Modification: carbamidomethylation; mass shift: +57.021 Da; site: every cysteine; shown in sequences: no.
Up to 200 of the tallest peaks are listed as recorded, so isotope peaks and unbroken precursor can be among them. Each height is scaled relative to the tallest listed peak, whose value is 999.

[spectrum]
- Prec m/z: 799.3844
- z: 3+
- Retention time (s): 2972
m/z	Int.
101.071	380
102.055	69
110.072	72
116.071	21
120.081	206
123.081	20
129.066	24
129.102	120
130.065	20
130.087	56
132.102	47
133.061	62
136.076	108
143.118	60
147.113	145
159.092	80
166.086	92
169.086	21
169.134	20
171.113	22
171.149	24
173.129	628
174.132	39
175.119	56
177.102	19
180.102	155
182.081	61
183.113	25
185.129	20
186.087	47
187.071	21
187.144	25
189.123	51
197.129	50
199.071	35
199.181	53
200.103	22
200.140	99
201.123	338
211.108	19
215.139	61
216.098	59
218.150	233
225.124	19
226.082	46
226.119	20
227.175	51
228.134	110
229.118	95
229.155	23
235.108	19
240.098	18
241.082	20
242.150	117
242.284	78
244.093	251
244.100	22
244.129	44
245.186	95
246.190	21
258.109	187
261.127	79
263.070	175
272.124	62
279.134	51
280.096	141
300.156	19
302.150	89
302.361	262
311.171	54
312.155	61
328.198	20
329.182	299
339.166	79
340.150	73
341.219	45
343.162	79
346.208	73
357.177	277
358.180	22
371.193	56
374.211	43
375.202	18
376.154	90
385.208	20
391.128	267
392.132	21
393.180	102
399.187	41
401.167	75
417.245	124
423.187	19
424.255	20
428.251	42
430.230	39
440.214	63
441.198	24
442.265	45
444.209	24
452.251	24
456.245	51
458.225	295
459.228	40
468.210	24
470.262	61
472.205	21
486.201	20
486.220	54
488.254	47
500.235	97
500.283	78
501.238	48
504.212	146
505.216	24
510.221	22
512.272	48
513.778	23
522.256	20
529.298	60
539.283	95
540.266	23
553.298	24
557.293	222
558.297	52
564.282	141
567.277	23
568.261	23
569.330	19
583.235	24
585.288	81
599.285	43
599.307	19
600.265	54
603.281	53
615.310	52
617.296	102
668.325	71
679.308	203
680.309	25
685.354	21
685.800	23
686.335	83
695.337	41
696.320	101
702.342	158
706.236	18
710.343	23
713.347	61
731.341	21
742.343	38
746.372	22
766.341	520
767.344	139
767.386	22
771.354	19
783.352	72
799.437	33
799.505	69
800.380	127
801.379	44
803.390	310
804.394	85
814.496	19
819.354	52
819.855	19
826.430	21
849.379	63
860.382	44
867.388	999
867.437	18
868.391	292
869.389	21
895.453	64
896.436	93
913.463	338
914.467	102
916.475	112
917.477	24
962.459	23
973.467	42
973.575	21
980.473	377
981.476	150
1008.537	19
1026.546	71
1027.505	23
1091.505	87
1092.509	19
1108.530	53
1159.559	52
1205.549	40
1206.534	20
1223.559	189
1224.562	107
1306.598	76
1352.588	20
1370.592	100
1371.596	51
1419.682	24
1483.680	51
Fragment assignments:
867.388 → y8
173.129 → a2
766.341 → y7
101.071 → imm(Q)
980.473 → y9
201.123 → b2
913.463 → b8
803.390 → y8-CH4SO
329.182 → b3
458.225 → b4
868.391 → y8 iso1
357.177 → internal QEV
391.128 → internal M[Oxidation]DQ
244.093 → internal EN
218.150 → y2
557.293 → b5
679.308 → y6
1223.559 → y11
258.109 → internal QE
263.070 → internal M[Oxidation]D
702.342 → y7-CH4SO
981.476 → y9 iso1
504.212 → internal IM[Oxidation]DQ
147.113 → y1
564.282 → y5
767.344 → y7 iso1
417.245 → y4
129.102 → y1-H2O
242.150 → internal LQ
916.475 → y9-CH4SO
228.134 → internal NI
1224.562 → y11 iso1
914.467 → b8 iso1
1370.592 → y12
200.140 → y2-H2O
539.283 → b5-H2O
229.118 → internal EV
896.436 → b8-NH3
376.154 → internal IM[Oxidation]D
1091.505 → y10-NH3
804.394 → y8-CH4SO iso1
686.335 → b6
261.127 → internal IM[Oxidation]
339.166 → internal QEV-H2O
343.162 → internal VEN
500.283 → y5-CH4SO
1306.598 → y12-CH4SO
346.208 → y3
783.352 → b7-NH3
1026.546 → b9
668.325 → b6-H2O
102.055 → imm(E)
895.453 → b8-H2O
440.214 → b4-H2O
849.379 → y8-H2O
470.262 → internal LQEV
215.139 → internal LT
312.155 → b3-NH3
529.298 → a5
216.098 → internal EN-CO
371.193 → internal LQE
130.087 → y1-NH3
486.220 → internal QEVE
311.171 → b3-H2O
1108.530 → y10
199.181 → internal II-CO
603.281 → y11-H2O++
615.310 → y6-CH4SO
558.297 → b5 iso1
1159.559 → y11-CH4SO
227.175 → internal II
456.245 → internal VENI
1483.680 → y13
1371.596 → y12 iso1
197.129 → internal LT-H2O
488.254 → internal NIIM[Oxidation]
226.082 → internal EN-H2O
341.219 → internal NII
374.211 → internal IIM[Oxidation]
1205.549 → y11-H2O
459.228 → b4 iso1
174.132 → a2 iso1
430.230 → a4
742.343 → y13++
187.144 → internal LT-CO
183.113 → b2-H2O
680.309 → y6 iso1
1419.682 → y13-CH4SO
917.477 → y9-CH4SO iso1
441.198 → b4-NH3
505.216 → internal IM[Oxidation]DQ iso1
962.459 → y9-H2O
710.343 → y13-CH4SO++
685.800 → y12++
540.266 → b5-NH3
200.103 → internal AQ
358.180 → internal QEV iso1
392.132 → internal M[Oxidation]DQ iso1
472.205 → internal EVEN
869.389 → y8 iso2
1206.534 → y11-NH3
1352.588 → y12-H2O
328.198 → y3-H2O
1092.509 → y10-NH3 iso1
211.108 → internal EV-H2O
1008.537 → b9-H2O
240.098 → internal QE-H2O
Peptide call: SLQEVENIIM[Oxidation]DQLTSDM[Oxidation]AQAK [confident]
Modifications: oxidation on M10 and oxidation on M17; Intensity explained: 73%; Bonds covered: 18 of 20; Protein match: Periplasmic chaperone PpiD (JBJ86_07665, A0AAN5PJ34); Location: 371-391; Protein's organism: Legionella pneumophila; Order taken from the database: S1-L2, N7-I8

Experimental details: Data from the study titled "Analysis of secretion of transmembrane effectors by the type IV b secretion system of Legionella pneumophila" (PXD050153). Sample: Legionella pneumophila. Cleavage enzyme: trypsin. Acquisition details: instrument Q Exactive, fragmentation HCD.